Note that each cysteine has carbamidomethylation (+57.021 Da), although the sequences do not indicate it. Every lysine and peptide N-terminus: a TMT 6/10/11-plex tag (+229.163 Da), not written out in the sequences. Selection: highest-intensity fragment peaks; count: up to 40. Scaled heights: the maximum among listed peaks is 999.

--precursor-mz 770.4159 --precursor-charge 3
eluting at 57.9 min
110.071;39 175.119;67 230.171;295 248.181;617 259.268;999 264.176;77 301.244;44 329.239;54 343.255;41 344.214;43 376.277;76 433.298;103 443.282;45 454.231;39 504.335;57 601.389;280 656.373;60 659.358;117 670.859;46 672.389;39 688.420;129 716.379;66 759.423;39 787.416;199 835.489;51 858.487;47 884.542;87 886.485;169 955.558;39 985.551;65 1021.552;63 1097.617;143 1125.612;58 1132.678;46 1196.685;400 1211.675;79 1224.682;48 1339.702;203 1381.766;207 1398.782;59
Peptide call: NVTN(+0.98)GAVVM(+15.99)GVDAFSPAGK
Conf.: 98%
Also possible: n/a
Molecular formula: C95[13C]8H167N23[15N]2O32S
Precursor mass error: +5.2 ppm
Protein: Uncharacterized serine protease YyxA (yyxA, P39668)
Protein's organism: Bacillus subtilis
Observed mass: 2308.226 Da
Order not fixed by the main ion series: T3-N4, M9-V11, D12-A13
Peak assignments:
tag ion 230.17
b1 344.21
y1 376.28
y2 433.30
b2 443.28
y3 504.34
y4 601.39
b4 659.36
y5 688.42
b5 716.38
a6 759.42
b6 787.42
y6 835.49
a7 858.49
b7 886.49
b8 985.55
y8 1021.55
b10-CH4SO 1125.61
b11-CH4SO 1224.68
b12-CH4SO 1339.70

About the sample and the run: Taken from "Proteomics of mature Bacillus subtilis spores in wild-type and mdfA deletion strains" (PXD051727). The sample comes from Bacillus subtilis PY79. Experimental condition: strain: PY79; material: mature spores; extract: high pH reversed-phase peptide fraction; fraction: 5. Digested with trypsin. The instrument was Orbitrap Fusion.